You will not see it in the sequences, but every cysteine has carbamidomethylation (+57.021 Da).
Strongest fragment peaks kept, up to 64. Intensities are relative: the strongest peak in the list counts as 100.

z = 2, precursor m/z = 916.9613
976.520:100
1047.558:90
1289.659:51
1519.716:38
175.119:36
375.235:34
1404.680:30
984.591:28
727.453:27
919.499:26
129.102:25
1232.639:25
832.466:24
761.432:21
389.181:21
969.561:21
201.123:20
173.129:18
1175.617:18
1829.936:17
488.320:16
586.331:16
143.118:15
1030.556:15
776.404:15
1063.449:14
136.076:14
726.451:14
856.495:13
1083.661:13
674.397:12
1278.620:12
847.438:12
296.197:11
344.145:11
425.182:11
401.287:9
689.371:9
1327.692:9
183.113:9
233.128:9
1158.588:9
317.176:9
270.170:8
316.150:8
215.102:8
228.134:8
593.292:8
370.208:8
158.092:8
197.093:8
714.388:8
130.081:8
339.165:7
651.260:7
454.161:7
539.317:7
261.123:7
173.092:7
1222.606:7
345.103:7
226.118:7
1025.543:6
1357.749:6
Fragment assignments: 175.119: y1+ +R, 375.235: y3+ +SI, 488.320: y4+ +I, 674.397: y5+ +W, 761.432: y6+ +S, 832.466: y7+ +A, 919.499: y8+ +S, 976.520: y9+ +G, 1047.558: y10+ +A, 1175.617: y11+ +Q, 1232.639: y12+ +G, 1289.659: y13+ +G, 1404.680: y14+ +D, 1519.716: y15+ +D, 201.123: b2+ +LS, 158.092: y1-NH3+, 1158.588: y11-NH3+, 183.113: b2-H2O+, 296.197: b3-H2O+, 173.129: a2+, 316.150: internal-SID, 344.145: internal-IDD, 345.103: internal-DDGG
Proposed peptide: LSIDDGGQAGSASWISIR
Certainty: firm, 99%
Mods: none; Intensity explained: 56%; Bonds covered: 15 of 17; Observed mass: 1831.908 Da

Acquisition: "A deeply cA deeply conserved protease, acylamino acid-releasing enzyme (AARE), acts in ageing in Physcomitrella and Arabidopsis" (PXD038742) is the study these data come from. Sample details: organism: Physcomitrella patens. Protease for the digest: trypsin. Acquisition was done on Q Exactive.